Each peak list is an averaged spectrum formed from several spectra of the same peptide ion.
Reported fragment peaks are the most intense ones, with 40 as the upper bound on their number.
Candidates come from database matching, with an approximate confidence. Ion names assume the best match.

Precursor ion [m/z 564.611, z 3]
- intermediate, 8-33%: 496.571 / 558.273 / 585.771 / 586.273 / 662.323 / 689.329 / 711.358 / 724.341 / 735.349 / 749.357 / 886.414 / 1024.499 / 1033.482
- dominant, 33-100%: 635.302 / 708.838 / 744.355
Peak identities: y13+++ 496.571; y10++ 585.771; y10++ isotope 586.273; y11++ 635.302; y6 662.323; y12++ 708.838; y13-H2O++ 735.349; y13++ 744.355; y7 749.357; y8 886.414; y9 1033.482
Proposed peptide: GFAFVHFHSVEDATK - confident, 99%
Formula: C79H110N20O22
Backbone bonds with an ion: 8 of 14

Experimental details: The sample was prepared from Zea mays. Frag. method: CID.